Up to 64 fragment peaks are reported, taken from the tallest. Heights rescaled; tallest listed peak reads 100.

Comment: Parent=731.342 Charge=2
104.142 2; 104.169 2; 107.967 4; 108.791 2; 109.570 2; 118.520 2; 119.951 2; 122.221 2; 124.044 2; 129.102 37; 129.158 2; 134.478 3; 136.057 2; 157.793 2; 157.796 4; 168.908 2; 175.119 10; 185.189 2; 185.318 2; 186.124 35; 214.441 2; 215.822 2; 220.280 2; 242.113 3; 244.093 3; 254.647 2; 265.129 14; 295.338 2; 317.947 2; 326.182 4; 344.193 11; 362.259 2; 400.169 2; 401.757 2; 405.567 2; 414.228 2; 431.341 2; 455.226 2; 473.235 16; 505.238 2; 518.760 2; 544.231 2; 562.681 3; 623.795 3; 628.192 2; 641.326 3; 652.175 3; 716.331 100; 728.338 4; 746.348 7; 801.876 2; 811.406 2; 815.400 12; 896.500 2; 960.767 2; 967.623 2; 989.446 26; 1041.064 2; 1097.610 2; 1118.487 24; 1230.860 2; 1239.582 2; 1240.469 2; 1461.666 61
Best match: GTGKEC[+71.0371]VPNSNER
How sure: probable
Chemical formula: C57H96N20O23S
Theoretical neutral mass: 1460.6678 Da
Matched intensity: 68%
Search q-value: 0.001
From protein: Serotransferrin (TF, Q29443)
Location: 527-539
Interpreted peaks:
mz,ion
175.119,y(1)
505.238,y(4)
716.331,y(6)
815.400,y(7)
989.446,y(8)
1118.487,y(9)
623.795,y(10)(2+)
344.193,b(4)
473.235,b(5)
746.348,b(7)
326.182,b(4)-18
455.226,b(5)-18
728.338,b(7)-18
1461.666,parent
186.124,internal GK
244.093,internal NE

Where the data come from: The material is from Mus musculus. The enzyme used for digestion was trypsin. Note that the instrument was Q Exactive HF. Peaks come from MaxQuant's processed lists, in which most multiply charged fragments are given as 1+.